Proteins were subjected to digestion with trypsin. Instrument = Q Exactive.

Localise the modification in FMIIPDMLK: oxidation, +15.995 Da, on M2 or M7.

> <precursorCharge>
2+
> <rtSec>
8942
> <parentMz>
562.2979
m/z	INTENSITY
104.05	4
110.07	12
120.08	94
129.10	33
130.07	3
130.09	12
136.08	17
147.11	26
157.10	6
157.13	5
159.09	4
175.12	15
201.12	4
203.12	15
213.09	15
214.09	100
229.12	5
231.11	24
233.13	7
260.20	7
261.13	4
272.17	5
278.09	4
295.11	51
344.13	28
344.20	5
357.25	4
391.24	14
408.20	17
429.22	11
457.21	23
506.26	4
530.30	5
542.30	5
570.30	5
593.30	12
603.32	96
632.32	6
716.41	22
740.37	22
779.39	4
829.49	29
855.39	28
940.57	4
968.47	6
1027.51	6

Checked against b2 at 295.11, y5 at 603.32 and y7 at 829.49: M2 fits, no fit for M7. The modification is located at M2, i.e. FM[+15.9949]IIPDMLK.

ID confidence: 0.99
Identified fragments: 104.05 (imm M), 120.08 (imm F), 129.10 (y1-H2O), 130.09 (y1-NH3), 147.11 (y1), 213.09 (int PD), 231.11 (b2-CH4SO), 233.13 (int M[+15.9949]I-CO), 260.20 (y2), 261.13 (int M[+15.9949]I), 295.11 (b2), 344.13 (int PDM), 344.20 (b3-CH4SO), 391.24 (y3), 408.20 (b3), 457.21 (int IPDM), 506.26 (y4), 530.30 (parent-CH4SO(2+)), 603.32 (y5), 716.41 (y6), 829.49 (y7)